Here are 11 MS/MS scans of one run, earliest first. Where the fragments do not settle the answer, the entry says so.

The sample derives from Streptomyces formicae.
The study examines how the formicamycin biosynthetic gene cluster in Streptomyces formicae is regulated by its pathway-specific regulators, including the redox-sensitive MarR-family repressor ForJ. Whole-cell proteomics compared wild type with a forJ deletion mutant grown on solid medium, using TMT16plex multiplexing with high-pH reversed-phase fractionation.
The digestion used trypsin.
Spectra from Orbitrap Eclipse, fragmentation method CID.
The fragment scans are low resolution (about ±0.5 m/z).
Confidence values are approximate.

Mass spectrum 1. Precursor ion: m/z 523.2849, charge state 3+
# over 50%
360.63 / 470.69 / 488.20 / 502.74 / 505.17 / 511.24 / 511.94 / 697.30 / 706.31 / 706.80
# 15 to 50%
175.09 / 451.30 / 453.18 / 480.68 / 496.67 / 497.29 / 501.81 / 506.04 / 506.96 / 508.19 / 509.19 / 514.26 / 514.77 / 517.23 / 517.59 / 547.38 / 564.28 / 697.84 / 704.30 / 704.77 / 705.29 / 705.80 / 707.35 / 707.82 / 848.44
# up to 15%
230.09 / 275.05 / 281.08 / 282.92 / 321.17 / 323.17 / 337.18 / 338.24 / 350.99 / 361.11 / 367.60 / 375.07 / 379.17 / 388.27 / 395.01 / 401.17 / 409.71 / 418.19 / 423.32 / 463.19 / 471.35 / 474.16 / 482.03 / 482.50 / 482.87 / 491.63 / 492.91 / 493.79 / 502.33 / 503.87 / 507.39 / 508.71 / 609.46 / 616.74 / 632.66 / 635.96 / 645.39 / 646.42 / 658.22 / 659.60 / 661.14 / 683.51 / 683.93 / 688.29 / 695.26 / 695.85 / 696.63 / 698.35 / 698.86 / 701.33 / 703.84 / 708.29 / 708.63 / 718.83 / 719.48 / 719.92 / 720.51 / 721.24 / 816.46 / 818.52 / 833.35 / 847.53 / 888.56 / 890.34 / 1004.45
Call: [+304.2071]-IEVSDRYPER
P(correct): 99%
Lower-ranked matches: none
Peak annotations: y1 = 175.09, y5^2 = 360.63, y3 = 401.17, y6^2 or b1 = 418.19, b6-H2O^2 = 493.79, b6^2 = 502.74, y8^2 = 511.24, p-H2O^3 = 517.23, b2 = 547.38, y4 = 564.28, b3 = 646.42, b9^2 = 697.30, y5 = 720.51, b5 = 848.44

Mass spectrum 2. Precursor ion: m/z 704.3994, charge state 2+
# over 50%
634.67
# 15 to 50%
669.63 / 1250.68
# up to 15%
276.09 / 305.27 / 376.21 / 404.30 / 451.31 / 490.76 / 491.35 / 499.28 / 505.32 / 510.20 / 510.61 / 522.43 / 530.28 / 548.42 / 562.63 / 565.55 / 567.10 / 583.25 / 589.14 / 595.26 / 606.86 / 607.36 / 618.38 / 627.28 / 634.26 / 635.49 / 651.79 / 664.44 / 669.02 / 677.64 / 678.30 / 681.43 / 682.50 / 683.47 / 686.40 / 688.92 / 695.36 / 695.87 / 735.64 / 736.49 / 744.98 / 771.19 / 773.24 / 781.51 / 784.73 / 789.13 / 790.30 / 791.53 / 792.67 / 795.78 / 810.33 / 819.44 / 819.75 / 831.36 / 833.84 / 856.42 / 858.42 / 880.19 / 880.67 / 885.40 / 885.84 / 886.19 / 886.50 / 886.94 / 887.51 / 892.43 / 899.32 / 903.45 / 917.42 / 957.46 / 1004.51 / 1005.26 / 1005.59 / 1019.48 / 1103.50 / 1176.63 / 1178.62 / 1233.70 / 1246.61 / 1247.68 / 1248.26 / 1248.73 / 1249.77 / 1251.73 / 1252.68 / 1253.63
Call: [+304.2071]-VTLYPSNGPR
P(correct): 90%
Lower-ranked matches: none
Peak annotations: a1 = 376.21, b1 = 404.30, b3 = 618.38, y6 = 627.28, p-H2O^2 = 695.36, b4 = 781.51, y7 = 790.30, y8-H2O = 885.40, y8 = 903.45, y9 = 1004.51

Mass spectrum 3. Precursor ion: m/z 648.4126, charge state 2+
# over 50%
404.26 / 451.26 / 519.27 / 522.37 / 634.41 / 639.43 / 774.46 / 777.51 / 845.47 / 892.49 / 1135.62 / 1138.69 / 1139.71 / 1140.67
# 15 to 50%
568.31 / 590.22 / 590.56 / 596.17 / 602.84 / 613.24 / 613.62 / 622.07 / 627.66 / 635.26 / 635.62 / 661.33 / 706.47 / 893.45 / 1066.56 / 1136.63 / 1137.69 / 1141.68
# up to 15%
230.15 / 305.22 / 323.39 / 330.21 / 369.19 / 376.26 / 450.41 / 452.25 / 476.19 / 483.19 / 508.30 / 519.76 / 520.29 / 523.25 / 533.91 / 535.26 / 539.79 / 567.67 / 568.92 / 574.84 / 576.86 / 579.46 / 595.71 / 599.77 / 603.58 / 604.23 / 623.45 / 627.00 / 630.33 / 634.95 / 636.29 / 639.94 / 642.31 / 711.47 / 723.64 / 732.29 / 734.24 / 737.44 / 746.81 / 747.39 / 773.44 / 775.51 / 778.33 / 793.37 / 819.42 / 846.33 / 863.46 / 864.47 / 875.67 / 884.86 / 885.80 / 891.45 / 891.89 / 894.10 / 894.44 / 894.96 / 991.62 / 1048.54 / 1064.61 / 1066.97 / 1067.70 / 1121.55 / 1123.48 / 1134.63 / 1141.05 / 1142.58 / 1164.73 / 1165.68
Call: [+304.2071]-VDAALAK[+304.2071]
P(correct): 99%
Lower-ranked matches: none
Peak annotations: a1 = 376.26, b1 = 404.26, y1 = 451.26, y1 isotope = 452.25, b2 = 519.27, y2 = 522.37, y2 isotope = 523.25, b3 = 590.22, p-H2O^2 = 639.43, b4 = 661.33, y4 = 706.47, b5 = 774.46, b5 isotope = 775.51, y5 = 777.51, y5 isotope = 778.33, b6 = 845.47, b6 isotope = 846.33, y6 = 892.49, y6 isotope = 893.45

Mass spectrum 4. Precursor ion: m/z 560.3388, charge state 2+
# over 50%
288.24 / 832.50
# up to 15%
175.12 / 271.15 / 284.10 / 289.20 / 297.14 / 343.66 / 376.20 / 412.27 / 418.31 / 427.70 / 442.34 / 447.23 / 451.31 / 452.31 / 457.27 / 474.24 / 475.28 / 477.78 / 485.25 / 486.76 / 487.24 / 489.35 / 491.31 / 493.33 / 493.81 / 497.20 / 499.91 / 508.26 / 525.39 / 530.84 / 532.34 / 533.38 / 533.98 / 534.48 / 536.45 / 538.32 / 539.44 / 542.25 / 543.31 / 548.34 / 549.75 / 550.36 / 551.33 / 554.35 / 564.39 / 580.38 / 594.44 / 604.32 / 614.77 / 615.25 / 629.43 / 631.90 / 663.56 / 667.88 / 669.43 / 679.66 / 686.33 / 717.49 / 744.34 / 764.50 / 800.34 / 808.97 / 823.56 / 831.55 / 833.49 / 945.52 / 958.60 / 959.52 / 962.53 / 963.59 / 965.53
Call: [+304.2071]-ADLLDIR
P(correct): 65%
Lower-ranked matches: [+304.2071]-ADLLDLR, 30%
These differ only by I and L, which have the same mass.
Peak annotations for the first candidate: y1 = 175.12, y2-NH3 = 271.15, y2 = 288.24, b2 = 491.31, p-H2O^2 = 551.33, y5 = 629.43, b5 = 832.50, b5 isotope = 833.49, b6 = 945.52

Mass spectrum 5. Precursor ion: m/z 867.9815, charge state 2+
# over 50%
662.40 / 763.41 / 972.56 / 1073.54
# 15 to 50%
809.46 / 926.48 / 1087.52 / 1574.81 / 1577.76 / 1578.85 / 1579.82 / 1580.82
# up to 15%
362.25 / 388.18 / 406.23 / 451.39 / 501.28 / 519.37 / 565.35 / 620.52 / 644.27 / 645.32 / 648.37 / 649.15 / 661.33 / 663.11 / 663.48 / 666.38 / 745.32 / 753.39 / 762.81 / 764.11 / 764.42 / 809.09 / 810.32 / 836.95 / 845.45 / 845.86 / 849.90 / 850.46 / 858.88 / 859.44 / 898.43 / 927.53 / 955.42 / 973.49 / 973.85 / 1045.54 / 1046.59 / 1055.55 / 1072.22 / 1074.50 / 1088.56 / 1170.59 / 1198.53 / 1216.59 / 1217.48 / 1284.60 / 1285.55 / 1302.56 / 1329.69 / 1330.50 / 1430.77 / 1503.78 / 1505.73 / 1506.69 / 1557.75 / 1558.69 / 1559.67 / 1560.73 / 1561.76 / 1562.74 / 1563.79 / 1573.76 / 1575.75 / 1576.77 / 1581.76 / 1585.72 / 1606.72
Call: [+304.2071]-TLEDYFPNK[+304.2071]
P(correct): 99%
Lower-ranked matches: none
Peak annotations: b1 = 406.23, y1 = 451.39, b2-H2O = 501.28, b2 = 519.37, y2 = 565.35, y3-NH3 = 645.32, b3 = 648.37, y3 = 662.40, b4 = 763.41, y4 = 809.46, y4 isotope = 810.32, p-H2O^2 = 858.88, b5 = 926.48, b5 isotope = 927.53, y5 = 972.56, y5 isotope = 973.49, a6 = 1045.54, b6-H2O = 1055.55, b6 = 1073.54, b6 isotope = 1074.50, y6 = 1087.52, y6 isotope = 1088.56, b7 = 1170.59, y7 = 1216.59, y7 isotope = 1217.48, b8 = 1284.60, b8 isotope = 1285.55, y8 = 1329.69, y8 isotope = 1330.50

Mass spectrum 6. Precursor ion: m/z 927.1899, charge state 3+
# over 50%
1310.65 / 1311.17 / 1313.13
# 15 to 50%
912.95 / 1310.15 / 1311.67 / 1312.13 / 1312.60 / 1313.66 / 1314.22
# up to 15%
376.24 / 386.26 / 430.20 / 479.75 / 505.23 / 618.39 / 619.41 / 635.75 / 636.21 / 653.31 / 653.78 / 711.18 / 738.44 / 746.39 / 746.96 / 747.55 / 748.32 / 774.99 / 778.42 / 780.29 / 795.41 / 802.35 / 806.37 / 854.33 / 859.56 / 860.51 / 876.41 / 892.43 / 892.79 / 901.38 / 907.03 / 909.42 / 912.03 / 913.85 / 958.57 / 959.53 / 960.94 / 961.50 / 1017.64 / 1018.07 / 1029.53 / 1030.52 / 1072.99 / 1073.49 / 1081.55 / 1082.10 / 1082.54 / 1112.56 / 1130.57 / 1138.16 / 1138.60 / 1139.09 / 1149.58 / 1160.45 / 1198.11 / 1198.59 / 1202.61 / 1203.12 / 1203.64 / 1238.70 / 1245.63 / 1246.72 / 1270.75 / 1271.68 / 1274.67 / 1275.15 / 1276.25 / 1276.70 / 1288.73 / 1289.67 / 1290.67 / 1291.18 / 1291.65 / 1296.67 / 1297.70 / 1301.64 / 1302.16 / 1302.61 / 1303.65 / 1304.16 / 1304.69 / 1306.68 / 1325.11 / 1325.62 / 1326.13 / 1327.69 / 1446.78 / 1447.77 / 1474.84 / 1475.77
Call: [+304.2071]-AEIQIVATTGWPQATIGPVRPGGR
P(correct): 90%
Lower-ranked matches: none
Peak annotations: b1 = 376.24, y4 = 386.26, b3 = 618.39, b3 isotope = 619.41, y7 = 738.44, b4 or y14^2 = 746.39, y8 = 795.41, b5 = 859.56, b5 isotope = 860.51, b6 = 958.57, b6 isotope = 959.53, b7 = 1029.53, b7 isotope = 1030.52, y21^2 = 1081.55, y22^2 = 1138.60, y23^2 = 1203.12, b10-H2O = 1270.75, b22^2 = 1274.67, b10 = 1288.73, b10 isotope = 1289.67, b11 = 1474.84

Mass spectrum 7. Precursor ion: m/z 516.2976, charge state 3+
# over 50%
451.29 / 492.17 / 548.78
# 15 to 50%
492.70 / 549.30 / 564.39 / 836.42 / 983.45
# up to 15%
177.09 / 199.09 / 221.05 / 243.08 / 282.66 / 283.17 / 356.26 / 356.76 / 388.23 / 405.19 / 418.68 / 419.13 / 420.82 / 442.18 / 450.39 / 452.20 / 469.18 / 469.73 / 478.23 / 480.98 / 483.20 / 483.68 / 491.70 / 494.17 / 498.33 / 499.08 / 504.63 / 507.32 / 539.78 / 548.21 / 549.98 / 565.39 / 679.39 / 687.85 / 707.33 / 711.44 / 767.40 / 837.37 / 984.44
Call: [+304.2071]-TWDEFLK[+304.2071]
P(correct): 99%
Lower-ranked matches: none
Peak annotations: y2^2 = 282.66, y3^2 = 356.26, b4^2 = 418.68, y1 = 451.29, y1 isotope = 452.20, y5^2 = 478.23, b5^2 = 492.17, b6-H2O^2 = 539.78, b6^2 = 548.78, y2 = 564.39, y2 isotope = 565.39, b4 = 836.42, b4 isotope = 837.37, b5 = 983.45, b5 isotope = 984.44

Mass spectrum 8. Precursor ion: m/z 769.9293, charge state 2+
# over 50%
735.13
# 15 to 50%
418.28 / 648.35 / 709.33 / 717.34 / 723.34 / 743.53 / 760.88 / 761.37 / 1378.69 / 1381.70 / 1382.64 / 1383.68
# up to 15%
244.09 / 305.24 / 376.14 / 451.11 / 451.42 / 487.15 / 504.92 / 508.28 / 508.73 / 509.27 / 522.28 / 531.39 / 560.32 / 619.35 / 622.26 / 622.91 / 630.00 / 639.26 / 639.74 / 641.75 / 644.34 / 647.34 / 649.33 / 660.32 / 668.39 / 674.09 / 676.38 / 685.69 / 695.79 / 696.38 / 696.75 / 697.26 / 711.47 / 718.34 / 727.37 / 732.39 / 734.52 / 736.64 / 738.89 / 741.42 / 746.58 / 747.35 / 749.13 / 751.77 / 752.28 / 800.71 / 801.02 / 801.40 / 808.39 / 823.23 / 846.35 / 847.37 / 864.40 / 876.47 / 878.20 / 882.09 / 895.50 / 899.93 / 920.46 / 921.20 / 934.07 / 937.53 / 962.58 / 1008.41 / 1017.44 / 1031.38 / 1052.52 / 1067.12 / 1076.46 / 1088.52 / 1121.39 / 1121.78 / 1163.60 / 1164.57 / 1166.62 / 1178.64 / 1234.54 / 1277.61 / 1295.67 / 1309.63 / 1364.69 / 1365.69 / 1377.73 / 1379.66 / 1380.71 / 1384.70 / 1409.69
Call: [+304.2071]-AGSVFELLGADR
P(correct): 90%
Lower-ranked matches: none
Peak annotations: y4 = 418.28, y5 = 531.39, b4 = 619.35, y6 = 644.34, p-H2O^2 = 760.88, b6 = 895.50, y8 = 920.46, y10-H2O = 1088.52, b8 = 1121.78, y11 = 1163.60, y11 isotope = 1164.57, b9 = 1178.64, b11 = 1364.69, b11 isotope = 1365.69

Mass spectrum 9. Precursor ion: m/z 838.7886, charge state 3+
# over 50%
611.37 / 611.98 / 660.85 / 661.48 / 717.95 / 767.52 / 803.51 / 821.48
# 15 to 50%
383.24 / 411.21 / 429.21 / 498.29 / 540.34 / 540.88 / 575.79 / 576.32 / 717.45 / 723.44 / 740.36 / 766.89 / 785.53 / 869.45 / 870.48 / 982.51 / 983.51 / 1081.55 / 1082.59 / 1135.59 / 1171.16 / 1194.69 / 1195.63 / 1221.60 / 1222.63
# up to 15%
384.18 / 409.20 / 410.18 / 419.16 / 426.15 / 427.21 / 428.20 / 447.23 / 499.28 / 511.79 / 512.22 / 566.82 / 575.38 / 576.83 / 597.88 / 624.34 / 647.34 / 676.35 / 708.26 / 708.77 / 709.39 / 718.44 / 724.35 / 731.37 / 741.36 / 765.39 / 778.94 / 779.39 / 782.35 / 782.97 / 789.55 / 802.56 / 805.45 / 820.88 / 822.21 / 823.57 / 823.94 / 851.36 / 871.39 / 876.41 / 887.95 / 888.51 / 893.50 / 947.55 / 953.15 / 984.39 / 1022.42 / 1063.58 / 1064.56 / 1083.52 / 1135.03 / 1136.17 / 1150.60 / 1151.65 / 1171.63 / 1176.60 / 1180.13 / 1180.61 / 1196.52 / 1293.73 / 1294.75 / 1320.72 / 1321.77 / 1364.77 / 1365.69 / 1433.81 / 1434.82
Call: [+304.2071]-DGFVLGEGAAVLVLEELDHAR
P(correct): 99%
Lower-ranked matches: none
Peak annotations: y3 = 383.24, y3 isotope = 384.18, y4 = 498.29, y4 isotope = 499.28, y10^2 = 597.88, y5 = 611.37, b3 = 624.34, y11^2 = 647.34, b11^2 = 660.85, b12^2 = 717.45, b4 = 723.44, b4 isotope = 724.35, y6 = 740.36, y6 isotope = 741.36, b13^2 = 766.89, b14^2 = 823.94, y7-H2O = 851.36, y7 = 869.45, y7 isotope = 870.48, b6 = 893.50, y8 = 982.51, y9-H2O = 1063.58, y9 = 1081.55, y9 isotope = 1082.59, b19^2 = 1135.59, b9 = 1150.60, b9 isotope = 1151.65, y10 = 1194.69, b10 = 1221.60, b10 isotope = 1222.63, y11 = 1293.73, y11 isotope = 1294.75, b11 = 1320.72, b11 isotope = 1321.77, y12 = 1364.77, b12 = 1433.81, b12 isotope = 1434.82

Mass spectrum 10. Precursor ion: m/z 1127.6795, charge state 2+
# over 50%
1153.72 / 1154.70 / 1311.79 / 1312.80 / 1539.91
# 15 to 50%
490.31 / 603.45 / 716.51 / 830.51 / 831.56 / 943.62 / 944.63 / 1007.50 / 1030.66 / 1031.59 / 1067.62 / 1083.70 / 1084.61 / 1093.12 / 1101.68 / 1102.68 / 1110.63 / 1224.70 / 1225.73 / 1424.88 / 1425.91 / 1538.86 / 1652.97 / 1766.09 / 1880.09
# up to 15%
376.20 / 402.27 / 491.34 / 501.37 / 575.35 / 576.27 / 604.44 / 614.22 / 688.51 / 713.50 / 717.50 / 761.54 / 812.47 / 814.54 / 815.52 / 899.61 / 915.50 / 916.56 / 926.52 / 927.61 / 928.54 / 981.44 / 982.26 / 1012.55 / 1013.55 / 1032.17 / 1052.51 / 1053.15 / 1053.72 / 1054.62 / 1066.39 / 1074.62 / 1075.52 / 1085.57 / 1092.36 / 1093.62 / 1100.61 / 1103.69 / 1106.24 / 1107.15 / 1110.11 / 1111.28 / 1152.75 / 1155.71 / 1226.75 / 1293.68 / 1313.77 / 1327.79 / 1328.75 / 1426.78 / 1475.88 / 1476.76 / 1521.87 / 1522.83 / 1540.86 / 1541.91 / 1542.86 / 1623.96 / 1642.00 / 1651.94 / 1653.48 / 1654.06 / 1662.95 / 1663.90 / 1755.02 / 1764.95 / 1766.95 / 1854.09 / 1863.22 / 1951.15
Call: [+304.2071]-ANLLNLSAPELTVLVGGLR
P(correct): 99%
Lower-ranked matches: none
Peak annotations: b1 = 376.20, y4 = 402.27, b2 = 490.31, b2 isotope = 491.34, y5 = 501.37, a3 = 575.35, b3 = 603.45, b3 isotope = 604.44, a4 = 688.51, y7 = 713.50, b4 = 716.51, b4 isotope = 717.50, b5-H2O = 812.47, y8 = 814.54, y8 isotope = 815.52, b5 = 830.51, b5 isotope = 831.56, b6-NH3 = 926.52, y9 = 927.61, b6 = 943.62, b7-H2O = 1012.55, b7 = 1030.66, b7 isotope = 1031.59, b8-H2O = 1083.70, b8-NH3 = 1084.61, b8-NH3 isotope = 1085.57, b8 = 1101.68, y11 = 1153.72, y12 = 1224.70, y13-H2O = 1293.68, y13 = 1311.79, b10 = 1327.79, y14 = 1424.88, y15-NH3 = 1521.87, y15-NH3 isotope = 1522.83, y15 = 1538.86, b12 = 1541.91, b13-NH3 = 1623.96, y16 = 1651.94, y17 = 1764.95

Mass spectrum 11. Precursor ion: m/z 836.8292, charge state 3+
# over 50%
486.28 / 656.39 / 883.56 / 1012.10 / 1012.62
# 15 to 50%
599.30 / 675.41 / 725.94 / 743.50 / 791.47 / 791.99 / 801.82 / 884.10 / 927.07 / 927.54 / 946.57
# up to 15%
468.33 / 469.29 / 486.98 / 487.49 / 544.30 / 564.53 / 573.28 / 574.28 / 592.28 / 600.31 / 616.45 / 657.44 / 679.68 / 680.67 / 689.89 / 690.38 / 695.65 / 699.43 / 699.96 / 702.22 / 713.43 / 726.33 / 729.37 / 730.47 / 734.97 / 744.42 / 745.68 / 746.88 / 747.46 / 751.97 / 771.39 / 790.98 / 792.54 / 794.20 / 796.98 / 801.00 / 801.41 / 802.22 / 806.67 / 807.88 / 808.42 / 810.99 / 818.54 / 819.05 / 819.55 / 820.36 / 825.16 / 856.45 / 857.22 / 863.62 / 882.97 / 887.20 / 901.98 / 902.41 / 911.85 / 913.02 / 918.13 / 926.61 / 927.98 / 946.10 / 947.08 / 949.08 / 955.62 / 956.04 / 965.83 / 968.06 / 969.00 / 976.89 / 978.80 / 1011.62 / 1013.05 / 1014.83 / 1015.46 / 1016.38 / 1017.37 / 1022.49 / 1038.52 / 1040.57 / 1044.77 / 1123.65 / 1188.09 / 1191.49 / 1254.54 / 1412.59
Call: [+304.2071]-VTAVPGPSAVLTALALSGLPVDR
P(correct): 90%
Lower-ranked matches: none
Peak annotations: y4 = 486.28, y5 = 599.30, y5 isotope = 600.31, y6 = 656.39, b4 = 675.41, b13-H2O^2 = 725.94, b13^2 = 734.97, y7 = 743.50, y7 isotope = 744.42, b14^2 = 791.47, y8 = 856.45, b16^2 = 883.56, b7 = 926.61, b17^2 = 927.07, y9 = 927.54, b18-H2O^2 = 946.57, b19^2 = 1012.10, y10 = 1040.57